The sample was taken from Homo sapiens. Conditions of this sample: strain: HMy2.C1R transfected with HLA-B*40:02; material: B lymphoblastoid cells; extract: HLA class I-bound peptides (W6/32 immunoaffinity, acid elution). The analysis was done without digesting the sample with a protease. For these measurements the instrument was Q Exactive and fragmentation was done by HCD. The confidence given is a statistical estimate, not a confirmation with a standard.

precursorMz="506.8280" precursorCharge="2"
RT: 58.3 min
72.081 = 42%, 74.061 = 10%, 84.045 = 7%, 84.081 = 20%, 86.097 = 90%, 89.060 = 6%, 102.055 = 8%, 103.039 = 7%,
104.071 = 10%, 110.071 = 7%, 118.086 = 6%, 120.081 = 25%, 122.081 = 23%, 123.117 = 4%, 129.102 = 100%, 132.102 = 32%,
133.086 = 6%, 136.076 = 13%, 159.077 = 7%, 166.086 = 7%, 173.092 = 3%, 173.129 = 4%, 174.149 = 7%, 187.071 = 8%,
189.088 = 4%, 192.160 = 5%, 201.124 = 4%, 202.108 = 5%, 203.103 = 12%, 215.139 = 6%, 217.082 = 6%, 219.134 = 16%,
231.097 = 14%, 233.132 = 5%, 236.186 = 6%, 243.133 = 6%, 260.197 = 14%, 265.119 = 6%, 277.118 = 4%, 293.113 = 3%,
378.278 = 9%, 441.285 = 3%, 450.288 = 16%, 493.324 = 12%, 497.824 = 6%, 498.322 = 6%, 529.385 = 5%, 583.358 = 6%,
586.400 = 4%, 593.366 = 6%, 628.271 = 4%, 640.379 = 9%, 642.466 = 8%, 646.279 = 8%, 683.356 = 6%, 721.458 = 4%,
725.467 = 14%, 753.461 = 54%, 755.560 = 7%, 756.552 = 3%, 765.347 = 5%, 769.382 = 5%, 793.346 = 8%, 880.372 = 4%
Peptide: IERAIGLKL, 99%
Modifications: none | Precursor mass error: -2.6 ppm | Bonds covered: 6 of 8 | Taxon: Homo sapiens | Measured neutral mass: 1011.641 Da | Residues whose order the peaks leave open: R3-I5
Assignments: 86.097: L/I immonium | 753.461: b7 | 132.102: y1 | 84.081: K-NH3 immonium | 450.288: y8²⁺ | 260.197: y2 | 725.467: a7 | 640.379: b6 | 102.055: E immonium | 84.045: E-H2O immonium | 498.322: p-NH3²⁺ | 215.139: a2 | 243.133: b2 | 497.824: p-H2O²⁺ | 583.358: b5 | 441.285: b8²⁺